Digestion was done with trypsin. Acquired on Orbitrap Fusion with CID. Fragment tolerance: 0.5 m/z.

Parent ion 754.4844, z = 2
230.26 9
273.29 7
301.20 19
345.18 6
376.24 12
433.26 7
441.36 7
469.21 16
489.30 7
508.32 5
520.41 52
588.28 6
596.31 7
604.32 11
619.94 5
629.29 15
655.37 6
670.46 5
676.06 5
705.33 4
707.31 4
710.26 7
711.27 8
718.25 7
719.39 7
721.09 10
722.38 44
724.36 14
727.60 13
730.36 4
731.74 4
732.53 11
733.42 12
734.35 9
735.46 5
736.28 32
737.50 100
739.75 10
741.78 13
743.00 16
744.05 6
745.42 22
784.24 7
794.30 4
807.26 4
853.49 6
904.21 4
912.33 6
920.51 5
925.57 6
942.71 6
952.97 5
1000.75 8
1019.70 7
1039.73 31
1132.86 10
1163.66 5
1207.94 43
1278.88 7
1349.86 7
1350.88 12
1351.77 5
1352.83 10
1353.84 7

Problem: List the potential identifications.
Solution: (tmt)-APAPPSK(ac)VIK(tmt)
Assignment confidence: 0.99

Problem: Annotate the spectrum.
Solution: 273.29 = a1, 301.20 = b1, 376.24 = y1, 441.36 = a3, 469.21 = b3, 489.30 = y2, 520.41 = y7++, 588.28 = y3, 604.32 = y9++, 732.53 = b6-H2O, 745.42 = parent-H2O++, 920.51 = b7, 925.57 = y6-NH3, 942.71 = y6, 1019.70 = b8, 1039.73 = y7, 1132.86 = b9, 1207.94 = y9

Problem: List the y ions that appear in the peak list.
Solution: y1, y2, y3, y6, y7 and y9.

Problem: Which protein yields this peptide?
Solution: Wings apart-like protein homolog (WAPL, Q7Z5K2), residues 598 to 607.

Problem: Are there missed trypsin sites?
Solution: The peptide contains none.

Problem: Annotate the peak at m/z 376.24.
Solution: m/z 376.24 represents y1, namely the last residue (K), charge 1+.